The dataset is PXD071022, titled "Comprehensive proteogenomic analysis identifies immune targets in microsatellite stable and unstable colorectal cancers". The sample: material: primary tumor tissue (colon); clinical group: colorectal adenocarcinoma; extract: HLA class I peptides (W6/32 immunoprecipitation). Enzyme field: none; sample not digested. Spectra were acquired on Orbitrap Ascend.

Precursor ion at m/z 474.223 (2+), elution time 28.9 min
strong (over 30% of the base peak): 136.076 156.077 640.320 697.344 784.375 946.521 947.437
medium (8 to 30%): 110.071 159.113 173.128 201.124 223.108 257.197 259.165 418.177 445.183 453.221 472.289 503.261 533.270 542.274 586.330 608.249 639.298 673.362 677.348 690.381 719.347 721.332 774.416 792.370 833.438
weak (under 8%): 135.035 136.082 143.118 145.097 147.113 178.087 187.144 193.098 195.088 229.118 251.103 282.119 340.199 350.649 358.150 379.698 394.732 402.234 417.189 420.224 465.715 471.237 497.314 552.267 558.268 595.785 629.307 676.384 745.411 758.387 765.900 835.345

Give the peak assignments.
[(156.077, "y1+ +H"), (340.199, "y3+ +IA"), (503.261, "y4+ +Y"), (640.320, "y5+ +H"), (697.344, "y6+ +G"), (784.375, "y7+ +S"), (251.103, "b2+ +YS"), (445.183, "b4+ +GH"), (608.249, "b5+ +Y"), (721.332, "b6+ +I"), (792.370, "b7+ +A"), (223.108, "a2+"), (417.189, "a4+"), (947.437, "parent+"), (282.119, "SGH internal"), (358.150, "GHY internal"), (471.237, "GHYI internal"), (110.071, "Imm-H"), (136.076, "Imm-Y")]

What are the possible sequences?
YSGHYIAH 0.99